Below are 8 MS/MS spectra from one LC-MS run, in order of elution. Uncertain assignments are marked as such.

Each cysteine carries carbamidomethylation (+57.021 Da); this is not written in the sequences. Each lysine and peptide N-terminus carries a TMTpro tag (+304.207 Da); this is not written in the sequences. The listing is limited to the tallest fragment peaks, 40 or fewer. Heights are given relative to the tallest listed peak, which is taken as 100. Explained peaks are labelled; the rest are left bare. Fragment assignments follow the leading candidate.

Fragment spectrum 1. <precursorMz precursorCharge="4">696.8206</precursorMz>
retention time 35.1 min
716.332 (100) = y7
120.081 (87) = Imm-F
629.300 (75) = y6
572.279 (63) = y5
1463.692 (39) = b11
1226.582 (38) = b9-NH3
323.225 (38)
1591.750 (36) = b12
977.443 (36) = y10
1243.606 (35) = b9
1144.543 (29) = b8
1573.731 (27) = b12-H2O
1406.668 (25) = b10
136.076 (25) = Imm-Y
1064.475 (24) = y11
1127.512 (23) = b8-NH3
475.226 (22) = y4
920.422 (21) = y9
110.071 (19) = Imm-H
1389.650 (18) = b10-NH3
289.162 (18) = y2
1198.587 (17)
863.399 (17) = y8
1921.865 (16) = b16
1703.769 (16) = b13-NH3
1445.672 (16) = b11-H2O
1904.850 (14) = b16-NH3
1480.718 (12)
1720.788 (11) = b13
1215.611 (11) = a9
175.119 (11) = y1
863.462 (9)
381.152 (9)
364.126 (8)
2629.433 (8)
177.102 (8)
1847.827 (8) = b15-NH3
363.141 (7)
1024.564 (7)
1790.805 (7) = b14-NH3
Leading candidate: QDHPSSMGVYGQESGGFSGPGENR (99%)
Precursor mass error: +0.1 ppm
Protein: EWS RNA-binding protein 1 (Ewsr1, A0A140UHY3)
Residues: 275-298
Order not shown by the fragments: Q1-G8, G21-E22

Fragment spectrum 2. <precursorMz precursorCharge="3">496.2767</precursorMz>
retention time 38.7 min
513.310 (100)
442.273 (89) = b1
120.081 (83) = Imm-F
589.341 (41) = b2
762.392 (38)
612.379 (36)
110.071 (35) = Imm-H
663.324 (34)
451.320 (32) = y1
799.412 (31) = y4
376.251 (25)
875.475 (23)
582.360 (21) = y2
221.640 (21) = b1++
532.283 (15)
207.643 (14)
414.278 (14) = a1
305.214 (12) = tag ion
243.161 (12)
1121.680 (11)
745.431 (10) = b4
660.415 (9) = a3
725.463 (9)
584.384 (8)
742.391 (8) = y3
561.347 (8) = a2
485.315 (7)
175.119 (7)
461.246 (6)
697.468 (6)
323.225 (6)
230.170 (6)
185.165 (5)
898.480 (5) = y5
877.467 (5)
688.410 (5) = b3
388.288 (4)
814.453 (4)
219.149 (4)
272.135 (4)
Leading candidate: HFVGCMK (99%)
Precursor mass error: +0.1 ppm
Protein: Cadherin EGF LAG seven-pass G-type receptor 2 (Celsr2, Q9QYP2)
Residues: 766-772
Order not shown by the fragments: none

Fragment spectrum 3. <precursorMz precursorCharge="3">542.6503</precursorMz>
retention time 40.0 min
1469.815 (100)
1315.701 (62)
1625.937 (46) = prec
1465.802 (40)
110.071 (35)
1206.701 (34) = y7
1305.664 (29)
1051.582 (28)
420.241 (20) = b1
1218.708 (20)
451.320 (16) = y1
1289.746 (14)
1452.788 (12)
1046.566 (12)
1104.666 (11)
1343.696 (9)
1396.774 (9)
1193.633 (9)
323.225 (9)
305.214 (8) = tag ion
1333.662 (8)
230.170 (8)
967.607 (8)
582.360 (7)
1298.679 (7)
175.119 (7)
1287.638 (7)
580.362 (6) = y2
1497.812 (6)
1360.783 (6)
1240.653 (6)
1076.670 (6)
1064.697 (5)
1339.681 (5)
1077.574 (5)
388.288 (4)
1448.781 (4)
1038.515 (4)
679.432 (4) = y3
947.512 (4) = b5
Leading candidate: DLREEVEK (90%)
Precursor mass error: +0.6 ppm
Protein: Kinesin family member 13B (Kif13b, A0ABK0LK29)
Residues: 444-451
Order not shown by the fragments: L2-E5

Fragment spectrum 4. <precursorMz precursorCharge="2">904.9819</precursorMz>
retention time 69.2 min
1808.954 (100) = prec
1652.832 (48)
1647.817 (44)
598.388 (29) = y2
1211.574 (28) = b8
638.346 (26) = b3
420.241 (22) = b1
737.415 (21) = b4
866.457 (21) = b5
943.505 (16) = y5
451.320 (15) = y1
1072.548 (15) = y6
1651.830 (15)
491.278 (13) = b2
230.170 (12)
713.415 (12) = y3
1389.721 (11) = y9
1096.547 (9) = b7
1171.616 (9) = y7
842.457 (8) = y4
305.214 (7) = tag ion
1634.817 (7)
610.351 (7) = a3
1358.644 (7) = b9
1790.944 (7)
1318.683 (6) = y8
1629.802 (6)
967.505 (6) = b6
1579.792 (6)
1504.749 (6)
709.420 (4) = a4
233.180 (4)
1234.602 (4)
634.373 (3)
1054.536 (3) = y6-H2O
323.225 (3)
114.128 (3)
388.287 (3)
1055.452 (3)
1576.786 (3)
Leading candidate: DAFVETEDFK (99%)
Precursor mass error: +0.2 ppm
Protein: Sphingomyelin phosphodiesterase 2 (Smpd2, Q9ET64)
Residues: 199-208
Order not shown by the fragments: none

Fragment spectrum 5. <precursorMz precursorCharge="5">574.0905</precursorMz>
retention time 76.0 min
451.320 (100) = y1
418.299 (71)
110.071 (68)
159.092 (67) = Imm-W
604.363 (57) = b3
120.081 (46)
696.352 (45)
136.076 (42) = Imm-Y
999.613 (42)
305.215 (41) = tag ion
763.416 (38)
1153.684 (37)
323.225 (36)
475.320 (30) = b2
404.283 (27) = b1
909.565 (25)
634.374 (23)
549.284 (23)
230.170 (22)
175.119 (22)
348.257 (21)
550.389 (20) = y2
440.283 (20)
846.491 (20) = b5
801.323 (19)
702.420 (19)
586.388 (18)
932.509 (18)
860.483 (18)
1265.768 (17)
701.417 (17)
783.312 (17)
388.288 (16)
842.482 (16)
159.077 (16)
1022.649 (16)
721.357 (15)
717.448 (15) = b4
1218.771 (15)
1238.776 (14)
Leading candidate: VAELEEEQSQGSSSYSDWVK (90%)
Precursor mass error: -0.1 ppm
Order not shown by the fragments: E6-W18

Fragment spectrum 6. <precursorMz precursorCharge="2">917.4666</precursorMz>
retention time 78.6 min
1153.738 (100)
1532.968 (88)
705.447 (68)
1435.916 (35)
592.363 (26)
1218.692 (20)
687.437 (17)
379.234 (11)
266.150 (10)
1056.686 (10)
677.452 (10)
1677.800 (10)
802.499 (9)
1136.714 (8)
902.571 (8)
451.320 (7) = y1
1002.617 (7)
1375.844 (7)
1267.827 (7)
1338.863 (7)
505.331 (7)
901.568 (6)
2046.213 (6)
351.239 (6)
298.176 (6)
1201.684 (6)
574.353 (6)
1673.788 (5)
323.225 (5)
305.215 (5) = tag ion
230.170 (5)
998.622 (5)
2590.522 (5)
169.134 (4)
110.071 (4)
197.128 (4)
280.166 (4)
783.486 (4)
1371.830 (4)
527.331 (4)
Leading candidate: MDCVWSNWK (60%)

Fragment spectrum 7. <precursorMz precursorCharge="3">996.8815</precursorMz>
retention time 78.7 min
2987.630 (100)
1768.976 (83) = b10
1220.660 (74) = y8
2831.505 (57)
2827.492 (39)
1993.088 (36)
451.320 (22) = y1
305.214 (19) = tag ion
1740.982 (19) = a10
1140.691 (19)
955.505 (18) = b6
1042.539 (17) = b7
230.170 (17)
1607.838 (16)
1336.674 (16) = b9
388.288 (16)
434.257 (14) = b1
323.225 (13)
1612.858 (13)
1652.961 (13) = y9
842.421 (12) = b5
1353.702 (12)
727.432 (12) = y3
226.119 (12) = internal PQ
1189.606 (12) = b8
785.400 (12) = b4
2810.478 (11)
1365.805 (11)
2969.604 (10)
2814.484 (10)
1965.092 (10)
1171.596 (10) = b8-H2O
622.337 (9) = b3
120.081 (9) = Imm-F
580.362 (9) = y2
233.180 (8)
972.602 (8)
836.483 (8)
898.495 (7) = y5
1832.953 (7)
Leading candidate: ETSYGLSFFKPQPGNFEK (99%)
Precursor mass error: +0.4 ppm
Protein: Sorting and assembly machinery component 50 homolog (Samm50, Q6AXV4)
Residues: 169-186
Order not shown by the fragments: T2-S3, P11-P13, G14-N15

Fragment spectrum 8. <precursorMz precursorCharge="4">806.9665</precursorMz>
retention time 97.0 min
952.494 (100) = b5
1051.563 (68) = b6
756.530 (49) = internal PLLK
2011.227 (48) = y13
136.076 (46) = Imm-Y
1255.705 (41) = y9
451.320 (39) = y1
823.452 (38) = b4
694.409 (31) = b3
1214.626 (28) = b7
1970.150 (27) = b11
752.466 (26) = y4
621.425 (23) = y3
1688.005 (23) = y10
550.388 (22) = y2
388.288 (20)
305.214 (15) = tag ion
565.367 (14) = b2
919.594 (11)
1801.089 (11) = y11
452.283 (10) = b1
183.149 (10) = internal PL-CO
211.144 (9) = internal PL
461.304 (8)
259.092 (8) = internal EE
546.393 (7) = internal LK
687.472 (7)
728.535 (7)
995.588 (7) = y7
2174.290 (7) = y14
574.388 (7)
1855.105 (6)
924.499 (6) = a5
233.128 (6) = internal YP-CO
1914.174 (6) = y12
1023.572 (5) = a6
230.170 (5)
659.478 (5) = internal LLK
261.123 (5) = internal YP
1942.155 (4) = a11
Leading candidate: FLEEEVYPLLKPYGSVMAVK (99%)
Precursor mass error: -0.6 ppm
Protein: Adenylosuccinate lyase (Adsl, A6HSY1)
Residues: 460-479
Order not shown by the fragments: P12-Y13, G14-V16

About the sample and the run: The sample comes from Rattus norvegicus. The sample: material: hippocampus; time: young adult (8 weeks old at start); tmt mix: ethanol gavage and water gavage rats; fraction: 15. The proteins had been digested by trypsin. The mass spectrometer used for acquisition was Q Exactive HF.